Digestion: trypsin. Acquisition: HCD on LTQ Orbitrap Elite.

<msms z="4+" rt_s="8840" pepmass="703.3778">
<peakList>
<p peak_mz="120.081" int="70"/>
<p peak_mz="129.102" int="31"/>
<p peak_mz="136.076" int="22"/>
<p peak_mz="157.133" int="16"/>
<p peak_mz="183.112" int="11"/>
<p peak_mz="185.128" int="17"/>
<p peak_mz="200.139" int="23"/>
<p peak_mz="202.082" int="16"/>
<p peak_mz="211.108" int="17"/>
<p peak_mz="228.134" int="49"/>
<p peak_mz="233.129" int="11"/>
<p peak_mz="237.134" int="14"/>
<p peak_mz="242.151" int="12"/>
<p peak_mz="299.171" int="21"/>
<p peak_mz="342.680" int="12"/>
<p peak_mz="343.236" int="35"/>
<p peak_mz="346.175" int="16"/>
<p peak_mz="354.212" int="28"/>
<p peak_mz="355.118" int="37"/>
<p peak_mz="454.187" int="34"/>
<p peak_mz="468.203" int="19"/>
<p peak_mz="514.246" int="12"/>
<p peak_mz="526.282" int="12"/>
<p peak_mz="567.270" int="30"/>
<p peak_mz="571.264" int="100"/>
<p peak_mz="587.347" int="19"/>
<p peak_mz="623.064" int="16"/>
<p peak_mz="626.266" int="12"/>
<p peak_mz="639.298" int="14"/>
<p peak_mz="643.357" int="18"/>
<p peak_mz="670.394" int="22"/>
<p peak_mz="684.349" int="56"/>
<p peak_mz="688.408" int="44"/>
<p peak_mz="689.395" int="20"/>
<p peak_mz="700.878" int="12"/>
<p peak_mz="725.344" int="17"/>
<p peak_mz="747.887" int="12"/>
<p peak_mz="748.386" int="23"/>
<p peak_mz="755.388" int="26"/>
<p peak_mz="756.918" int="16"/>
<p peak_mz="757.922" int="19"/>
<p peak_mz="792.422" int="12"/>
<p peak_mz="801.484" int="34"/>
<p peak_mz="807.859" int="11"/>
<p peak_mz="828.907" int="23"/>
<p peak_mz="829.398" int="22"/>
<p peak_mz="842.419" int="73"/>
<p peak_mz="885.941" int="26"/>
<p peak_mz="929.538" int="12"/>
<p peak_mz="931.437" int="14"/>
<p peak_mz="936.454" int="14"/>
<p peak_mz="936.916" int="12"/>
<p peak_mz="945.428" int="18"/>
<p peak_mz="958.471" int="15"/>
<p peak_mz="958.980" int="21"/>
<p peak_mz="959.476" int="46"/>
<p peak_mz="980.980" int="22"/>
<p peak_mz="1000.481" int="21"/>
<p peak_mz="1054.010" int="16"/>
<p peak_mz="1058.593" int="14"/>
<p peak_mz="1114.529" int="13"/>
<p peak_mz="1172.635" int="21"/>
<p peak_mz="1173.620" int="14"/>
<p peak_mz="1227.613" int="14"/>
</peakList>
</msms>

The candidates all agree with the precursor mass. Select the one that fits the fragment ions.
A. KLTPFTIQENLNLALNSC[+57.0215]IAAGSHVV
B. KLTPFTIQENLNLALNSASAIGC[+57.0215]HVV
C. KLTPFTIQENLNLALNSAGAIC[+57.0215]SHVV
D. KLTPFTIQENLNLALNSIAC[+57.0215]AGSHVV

Which one? B, KLTPFTIQENLNLALNSASAIGC[+57.0215]HVV. In terms of matched b and y ions, the counts are 13 for A, 19 for B, 14 for C and 13 for D.

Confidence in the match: 99%
Marked peaks: [(120.08, "immonium F"), (157.13, "int(LA-CO)"), (185.13, "int(LA)"), (200.14, "int(NL-CO)"), (202.08, "int(NS)"), (228.13, "int(NL)"), (237.13, "int(HV)"), (242.15, "int(IQ)"), (299.17, "int(NLA)"), (342.68, "y6^2"), (343.24, "b3"), (346.18, "int(TPF)"), (354.21, "y3"), (355.12, "int(GC[+57.0215]H)"), (454.19, "int(GC[+57.0215]HV)"), (468.20, "int(IGC[+57.0215]H)"), (514.25, "y4"), (571.26, "y5"), (587.35, "b5"), (643.36, "b11^2"), (670.39, "b6-H2O"), (684.35, "y6"), (688.41, "b6"), (755.39, "y7"), (756.92, "b13^2"), (801.48, "b7"), (842.42, "y8"), (929.54, "b8"), (1000.48, "y10"), (1058.59, "b9"), (1114.53, "y11"), (1172.64, "b10"), (1227.61, "y12")]